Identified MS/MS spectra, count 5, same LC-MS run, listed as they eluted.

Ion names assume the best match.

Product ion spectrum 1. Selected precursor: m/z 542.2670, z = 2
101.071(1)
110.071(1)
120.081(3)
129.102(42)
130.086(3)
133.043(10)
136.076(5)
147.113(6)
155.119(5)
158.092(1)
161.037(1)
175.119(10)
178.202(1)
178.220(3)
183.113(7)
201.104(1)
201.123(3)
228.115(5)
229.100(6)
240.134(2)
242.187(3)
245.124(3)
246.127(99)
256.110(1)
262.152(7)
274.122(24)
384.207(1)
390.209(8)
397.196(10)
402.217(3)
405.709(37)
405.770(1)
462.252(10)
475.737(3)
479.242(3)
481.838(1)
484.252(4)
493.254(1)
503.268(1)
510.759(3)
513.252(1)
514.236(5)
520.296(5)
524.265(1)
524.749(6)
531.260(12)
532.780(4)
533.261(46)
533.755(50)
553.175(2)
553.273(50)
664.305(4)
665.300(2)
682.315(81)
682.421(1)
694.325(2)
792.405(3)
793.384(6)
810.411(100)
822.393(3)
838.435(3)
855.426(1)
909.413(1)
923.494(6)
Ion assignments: Imm-Q 101.07; a1 133.04; Imm-Y 136.08; y1-17 158.09; y1 175.12; internal LK 242.19; y2-17 245.12; a2 246.13; b2-18 256.11; y2 262.15; b2 274.12; b3-18 384.21; y3 390.21; y6-17^2 397.20; b3 402.22; y6^2 405.71; y7^2 462.25; a4 503.27; b4-18 513.25; b4-17 514.24; b4 531.26; prec-18^2 533.26; prec-17^2 533.76; y4 553.27; y5-18 664.31; y5-18+i 665.30; y5 682.32; b5 694.33; y6-18 792.41; y6-17 793.38; y6 810.41; b7 909.41; y7 923.49
Peptide matches:
- C[Carbamidomethyl]LKEYQSR 99%
Backbone bonds with an ion: 7 of 7; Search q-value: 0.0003

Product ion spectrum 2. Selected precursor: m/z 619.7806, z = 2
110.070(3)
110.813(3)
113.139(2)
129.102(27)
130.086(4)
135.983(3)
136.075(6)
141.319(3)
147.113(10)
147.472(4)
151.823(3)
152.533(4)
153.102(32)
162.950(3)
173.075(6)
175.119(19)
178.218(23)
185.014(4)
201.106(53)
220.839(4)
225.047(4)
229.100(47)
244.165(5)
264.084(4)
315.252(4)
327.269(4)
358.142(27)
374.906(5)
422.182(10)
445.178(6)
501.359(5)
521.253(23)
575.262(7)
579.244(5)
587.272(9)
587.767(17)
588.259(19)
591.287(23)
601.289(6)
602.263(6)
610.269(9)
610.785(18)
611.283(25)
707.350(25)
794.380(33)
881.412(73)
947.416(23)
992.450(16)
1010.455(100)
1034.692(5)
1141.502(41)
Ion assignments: y1 175.12; a2 201.11; b2 229.10; b3 358.14; y3 422.18; b4 445.18; y4 521.25; y6 707.35; y7 794.38; y8 881.41; y9-18 992.45; y9 1010.46; y10 1141.50
Peptide matches:
- PMESSSVVSC[Carbamidomethyl]R 99%
Backbone bonds with an ion: 8 of 10; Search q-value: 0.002

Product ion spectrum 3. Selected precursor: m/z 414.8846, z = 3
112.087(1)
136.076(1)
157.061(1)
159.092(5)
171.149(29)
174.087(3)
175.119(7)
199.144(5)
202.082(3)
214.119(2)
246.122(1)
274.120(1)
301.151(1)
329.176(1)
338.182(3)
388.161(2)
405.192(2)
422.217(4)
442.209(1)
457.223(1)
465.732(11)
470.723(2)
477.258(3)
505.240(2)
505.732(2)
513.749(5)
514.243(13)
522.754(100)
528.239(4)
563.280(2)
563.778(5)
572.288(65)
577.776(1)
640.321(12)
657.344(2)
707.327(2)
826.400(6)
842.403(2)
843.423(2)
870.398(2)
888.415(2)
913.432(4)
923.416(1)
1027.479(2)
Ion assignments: Imm-R-17 112.09; Imm-Y 136.08; Imm-W 159.09; a2 171.15; internal NS-28 174.09; y1 175.12; b2 199.14; internal NS 202.08; internal VN 214.12; internal SW-28 246.12; internal SW 274.12; internal VNS 301.15; y4^2 329.18; y2 338.18; internal NSW 388.16; y5^2 422.22; y6-17^2 457.22; y6^2 465.73; y3-17 477.26; y7-18^2 513.75; y7-17^2 514.24; y7^2 522.75; y8-18^2 563.28; y8-17^2 563.78; y8^2 572.29; y4-17 640.32; y4 657.34; y5-17 826.40; y5 843.42; y6-17 913.43; y7-17 1027.48
Peptide matches:
- VVNSWYRYR 99%
Backbone bonds with an ion: 7 of 8; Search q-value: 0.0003

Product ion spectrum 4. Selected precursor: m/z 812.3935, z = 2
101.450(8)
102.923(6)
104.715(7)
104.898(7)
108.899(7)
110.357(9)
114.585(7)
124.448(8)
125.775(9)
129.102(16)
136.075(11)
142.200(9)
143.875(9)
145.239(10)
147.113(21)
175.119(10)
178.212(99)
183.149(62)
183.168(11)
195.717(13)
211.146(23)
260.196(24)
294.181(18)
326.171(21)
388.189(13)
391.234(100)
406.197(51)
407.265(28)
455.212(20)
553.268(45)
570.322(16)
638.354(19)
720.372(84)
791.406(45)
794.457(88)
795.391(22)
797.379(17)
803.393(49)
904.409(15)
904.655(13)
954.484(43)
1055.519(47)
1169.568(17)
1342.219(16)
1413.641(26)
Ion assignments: y1-18 129.10; Imm-Y 136.08; y1 147.11; a2 183.15; b2 211.15; y2 294.18; b3 326.17; y3 391.23; b4 455.21; y6 720.37; y7 791.41; prec-18^2 803.39; b8 904.41; y8 954.48; y9 1055.52; y10 1169.57; y12 1413.64
Peptide matches:
- PLDENTYAPTMPFK 99%
Backbone bonds with an ion: 10 of 13; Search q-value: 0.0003

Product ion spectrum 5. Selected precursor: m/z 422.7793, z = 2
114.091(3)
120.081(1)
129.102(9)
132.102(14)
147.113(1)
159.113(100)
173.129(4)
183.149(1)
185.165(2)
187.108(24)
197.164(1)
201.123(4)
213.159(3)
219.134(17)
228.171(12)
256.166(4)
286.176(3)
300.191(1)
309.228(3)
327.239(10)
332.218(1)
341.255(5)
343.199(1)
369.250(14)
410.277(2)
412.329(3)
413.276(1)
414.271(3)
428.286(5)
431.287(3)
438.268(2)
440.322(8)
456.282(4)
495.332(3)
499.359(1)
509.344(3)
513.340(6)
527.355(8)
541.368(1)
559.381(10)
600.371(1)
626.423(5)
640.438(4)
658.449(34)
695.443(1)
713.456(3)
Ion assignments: y1-18 114.09; y1 132.10; a2 159.11; internal VL-28 185.17; b2 187.11; y2-18 201.12; internal VL 213.16; y2 219.13; internal VK 228.17; b3 286.18; internal VLS 300.19; internal VVK 327.24; y3 332.22; internal KVL 341.26; y4-18 413.28; b4 414.27; internal KVLS 428.29; y4 431.29; internal VKVL 440.32; b5-18 495.33; b5 513.34; y5-18 541.37; y5 559.38; b6 626.42; y6-18 640.44; y6 658.45; b7-18 695.44; b7 713.46
Peptide matches:
- SVVKVLSL 99%
Backbone bonds with an ion: 6 of 7; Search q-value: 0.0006

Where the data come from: Synthetic tryptic peptides representing human proteins were made in pools of about 1,000 peptides and measured by LC-MS/MS. Runs differ by peptide pool and by fragmentation method (HCD, CID, ETD, EThCD), to build a spectral library for deep-learning spectrum prediction. Sample conditions: run type: standard; material: synthetic tryptic peptide pool. Spectra were recorded on Orbitrap Fusion ETD using HCD fragmentation. Origin: chemical peptide synthesis.